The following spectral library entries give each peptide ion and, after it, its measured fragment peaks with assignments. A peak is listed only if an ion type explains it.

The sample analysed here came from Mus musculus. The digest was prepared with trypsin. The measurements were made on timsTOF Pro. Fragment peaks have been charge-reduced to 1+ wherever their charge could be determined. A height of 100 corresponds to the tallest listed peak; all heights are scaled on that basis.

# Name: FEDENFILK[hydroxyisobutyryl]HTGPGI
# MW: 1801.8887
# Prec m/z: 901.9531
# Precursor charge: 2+
Mass         Rel. Int.    ion
======================================
286.18       2.3          y3
392.14       1.6          b3
521.19       4.4          b4
581.30       8.6          y6
618.20       3.1          b5-NH3
635.23       5.0          b5
782.29       2.8          b6
795.44       9.4          y7
867.39       1.8          a7
895.38       6.6          b7
908.52       15.8         y8
1008.46      2.0          b8
1021.60      10.1         y9
1168.68      4.2          y10
1282.71      3.1          y11
1517.73      3.0          b12
1671.81      1.7          b14
1802.90      100.0        prec
Match probability: 90%